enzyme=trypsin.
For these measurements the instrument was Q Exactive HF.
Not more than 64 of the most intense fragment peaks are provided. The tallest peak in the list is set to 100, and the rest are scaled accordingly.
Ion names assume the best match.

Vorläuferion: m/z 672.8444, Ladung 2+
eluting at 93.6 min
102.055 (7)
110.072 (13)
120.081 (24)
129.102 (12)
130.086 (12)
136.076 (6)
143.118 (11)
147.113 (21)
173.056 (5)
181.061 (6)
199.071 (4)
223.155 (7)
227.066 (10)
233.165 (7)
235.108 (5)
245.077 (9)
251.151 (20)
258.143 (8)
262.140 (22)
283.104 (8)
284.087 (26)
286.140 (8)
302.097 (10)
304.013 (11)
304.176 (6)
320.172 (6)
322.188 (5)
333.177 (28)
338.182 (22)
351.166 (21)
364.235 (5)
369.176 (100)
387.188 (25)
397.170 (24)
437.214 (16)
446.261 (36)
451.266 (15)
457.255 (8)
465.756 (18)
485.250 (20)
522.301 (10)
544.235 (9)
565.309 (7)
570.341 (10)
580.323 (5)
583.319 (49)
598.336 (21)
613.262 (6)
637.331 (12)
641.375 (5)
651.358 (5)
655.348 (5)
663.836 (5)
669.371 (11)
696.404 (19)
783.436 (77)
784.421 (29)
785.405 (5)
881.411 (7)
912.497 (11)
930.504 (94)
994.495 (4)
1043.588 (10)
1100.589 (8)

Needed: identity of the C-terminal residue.
The residue is lysine (K).

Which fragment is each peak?
147.113 y1 | 262.140 y2 | 333.177 y3 | 446.261 y4 | 583.319 y5 | 696.404 y6 | 783.436 y7 | 930.504 y8 | 465.756 y8(2+) | 1043.588 y9 | 522.301 y9(2+) | 245.077 b2 | 302.097 b3 | 129.102 y1-H2O | 130.086 y1-NH3 | 565.309 y5-H2O | 912.497 y8-H2O | 227.066 b2-H2O | 284.087 b3-H2O | 397.170 b4-H2O | 544.235 b5-H2O | 881.411 b8-H2O | 994.495 b9-H2O | 102.055 a1 | 663.836 parent-H2O(2+) | 173.056 int N[Deamidated]G | 223.155 int IH-CO | 235.108 int FS | 251.151 int IH | 286.140 int N[Deamidated]GI | 320.172 int SIH-H2O | 322.188 int HLA | 338.182 int SIH | 364.235 int IHL | 437.214 int HLAD | 451.266 int SIHL | 485.250 int FSIH | 110.072 imm. H | 120.081 imm. F

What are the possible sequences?
1. EN[Deamidated]GIFSIHLADK (confidence 98%)